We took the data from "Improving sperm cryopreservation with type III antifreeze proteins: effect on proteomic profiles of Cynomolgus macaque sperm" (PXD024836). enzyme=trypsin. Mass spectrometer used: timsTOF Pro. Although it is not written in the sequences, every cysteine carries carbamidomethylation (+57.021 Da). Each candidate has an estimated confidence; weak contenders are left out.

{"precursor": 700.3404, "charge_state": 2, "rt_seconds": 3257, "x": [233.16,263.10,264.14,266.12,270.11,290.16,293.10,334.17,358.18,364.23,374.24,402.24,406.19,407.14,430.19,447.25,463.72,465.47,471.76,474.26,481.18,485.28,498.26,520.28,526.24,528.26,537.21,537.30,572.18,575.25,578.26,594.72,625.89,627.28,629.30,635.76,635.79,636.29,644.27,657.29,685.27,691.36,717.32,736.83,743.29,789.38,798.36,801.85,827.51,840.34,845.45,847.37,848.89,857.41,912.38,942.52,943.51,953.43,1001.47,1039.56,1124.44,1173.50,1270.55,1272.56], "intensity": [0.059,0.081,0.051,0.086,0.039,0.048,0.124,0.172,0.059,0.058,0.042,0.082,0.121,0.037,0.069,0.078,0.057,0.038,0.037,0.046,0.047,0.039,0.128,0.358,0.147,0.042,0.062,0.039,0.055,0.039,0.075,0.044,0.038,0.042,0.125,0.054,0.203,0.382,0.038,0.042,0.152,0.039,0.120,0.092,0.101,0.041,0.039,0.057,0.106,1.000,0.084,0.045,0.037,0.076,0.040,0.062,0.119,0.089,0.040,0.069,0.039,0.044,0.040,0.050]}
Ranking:
- GYLLLPGCPCLH: 80%
Measured neutral mass: 1398.666 Da
Peak assignments:
526.24 → y4+
743.29 → y6+
840.34 → y7+
953.43 → y8+
334.17 → b3+
447.25 → b4+
685.27 → int(PGCPCL)